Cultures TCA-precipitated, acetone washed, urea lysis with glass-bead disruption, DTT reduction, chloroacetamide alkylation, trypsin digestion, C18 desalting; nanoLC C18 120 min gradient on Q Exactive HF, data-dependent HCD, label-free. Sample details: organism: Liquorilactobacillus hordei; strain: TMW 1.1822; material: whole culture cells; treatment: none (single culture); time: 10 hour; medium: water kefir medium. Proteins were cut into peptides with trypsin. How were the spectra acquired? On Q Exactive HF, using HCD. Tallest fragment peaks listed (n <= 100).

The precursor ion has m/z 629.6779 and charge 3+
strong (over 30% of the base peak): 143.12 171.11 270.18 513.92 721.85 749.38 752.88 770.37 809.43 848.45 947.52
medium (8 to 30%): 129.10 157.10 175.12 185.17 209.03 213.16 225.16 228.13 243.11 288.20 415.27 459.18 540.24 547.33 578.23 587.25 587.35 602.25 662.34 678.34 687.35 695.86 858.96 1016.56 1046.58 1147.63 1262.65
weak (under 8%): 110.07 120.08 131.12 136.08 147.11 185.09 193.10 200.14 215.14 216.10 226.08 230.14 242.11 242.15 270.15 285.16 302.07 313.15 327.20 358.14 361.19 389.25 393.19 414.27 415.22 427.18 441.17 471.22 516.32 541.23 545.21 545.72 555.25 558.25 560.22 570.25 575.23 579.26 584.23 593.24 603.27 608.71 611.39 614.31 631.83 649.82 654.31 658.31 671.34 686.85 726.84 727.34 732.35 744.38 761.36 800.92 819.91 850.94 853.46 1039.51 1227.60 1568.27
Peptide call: GLVLNQDTVVVSDSANKK (very high, 99%)
Chemical formula: C80H139N23O29
Calculated mass: 1886.0109 Da
Mass error: +0.5 ppm
Share of listed intensity explained: 53%
Bonds covered: 13 of 17
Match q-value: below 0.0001
Taxon: Liquorilactobacillus hordei
Labelled peaks: y1-H2O 129.10, a2 143.12, y1 147.11, b2 171.11, LV-CO internal 185.17, LN-CO internal 200.14, LV internal 213.16, LN internal 228.13, NQ internal 243.11, b3 270.18, VLN internal 327.20, NQD internal 358.14, y3 389.25, DTVV internal 415.22, NQDT internal 459.18, LNQD internal 471.22, y12++ 631.83, y6 662.34, y13-H2O++ 686.85, y13-NH3++ 687.35, y13++ 695.86, y7-NH3 732.35, y14-NH3++ 744.38, y7 749.38, y14++ 752.88, y15-NH3++ 800.92, y15++ 809.43, y8 848.45, y16++ 858.96, y9 947.52, y10 1046.58, y11 1147.63, y12 1262.65